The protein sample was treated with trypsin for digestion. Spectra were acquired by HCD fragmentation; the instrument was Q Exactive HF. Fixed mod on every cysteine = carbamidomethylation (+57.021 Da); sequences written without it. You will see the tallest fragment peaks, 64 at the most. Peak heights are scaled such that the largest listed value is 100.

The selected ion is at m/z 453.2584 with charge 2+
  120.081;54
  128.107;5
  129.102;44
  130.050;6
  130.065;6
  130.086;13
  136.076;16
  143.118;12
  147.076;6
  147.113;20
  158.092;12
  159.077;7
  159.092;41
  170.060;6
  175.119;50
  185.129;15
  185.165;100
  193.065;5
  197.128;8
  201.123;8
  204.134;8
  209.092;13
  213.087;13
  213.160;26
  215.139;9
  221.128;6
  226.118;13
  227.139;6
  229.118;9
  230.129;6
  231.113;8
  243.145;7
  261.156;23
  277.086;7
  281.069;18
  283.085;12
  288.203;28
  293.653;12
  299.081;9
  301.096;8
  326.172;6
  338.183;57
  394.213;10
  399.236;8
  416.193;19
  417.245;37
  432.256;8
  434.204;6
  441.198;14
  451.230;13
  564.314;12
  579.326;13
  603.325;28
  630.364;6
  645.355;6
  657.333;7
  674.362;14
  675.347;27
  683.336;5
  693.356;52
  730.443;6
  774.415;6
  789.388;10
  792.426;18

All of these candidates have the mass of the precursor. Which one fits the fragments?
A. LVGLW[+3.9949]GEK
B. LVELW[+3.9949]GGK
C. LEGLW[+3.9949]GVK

Answer B: LVELW[+3.9949]GGK. Matched b and y fragment ions: 5 for A, 10 for B and 3 for C.

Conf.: strong
What each peak is:
- 129.102: y1-H2O
- 130.086: y1-NH3
- 147.113: y1
- 159.092: Imm-W
- 185.165: a2
- 201.123: internal VE-CO
- 204.134: y2
- 213.160: b2
- 226.118: y4^2+
- 229.118: internal VE
- 243.145: y3-H2O
- 261.156: y3
- 434.204: y4-NH3
- 451.230: y4
- 564.314: y5
- 645.355: b5
- 675.347: y6-H2O
- 693.356: y6
- 774.415: y7-H2O
- 792.426: y7